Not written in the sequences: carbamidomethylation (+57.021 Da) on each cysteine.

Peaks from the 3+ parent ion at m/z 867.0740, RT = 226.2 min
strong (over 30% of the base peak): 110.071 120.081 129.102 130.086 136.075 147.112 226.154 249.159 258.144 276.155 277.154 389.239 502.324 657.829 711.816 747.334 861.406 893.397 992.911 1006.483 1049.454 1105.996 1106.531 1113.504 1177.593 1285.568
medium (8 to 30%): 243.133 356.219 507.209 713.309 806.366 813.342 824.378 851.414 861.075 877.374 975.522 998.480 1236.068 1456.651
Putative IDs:
1. KPEQDDWESGLHAMECALLLEK (99%)
Molecular formula: C112H175N29O38S2 | Calculated mass: 2598.2094 Da | Error: -3.6 ppm | Backbone bonds with an ion: 13 of 21 | Source protein: Ferritin, mitochondrial (FTMT, Q8N4E7) | Observed mass: 2598.200 Da
Ions assigned:
ion	m/z
imm(H)	110.07
y1-H2O	129.10
y1-NH3	130.09
y1	147.11
b2	226.15
internal LE	243.13
y2-H2O	258.14
y2	276.16
internal LLE	356.22
y3	389.24
y4	502.32
y11++	657.83
b12++	711.82
b6	713.31
b13++	747.33
y21+++	824.38
precursor-H2O+++	861.08
precursor-NH3+++	861.41
b15++	877.37
y8	975.52
b17++	992.91
b18++	1049.45
b19++	1106.00
y10	1177.59
y21++	1236.07
b11	1285.57

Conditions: The sample was obtained from Homo sapiens. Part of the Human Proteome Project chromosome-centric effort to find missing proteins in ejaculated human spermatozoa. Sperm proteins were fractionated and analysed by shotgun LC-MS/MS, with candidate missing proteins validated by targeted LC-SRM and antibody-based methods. Digest: trypsin. Fragmented using HCD.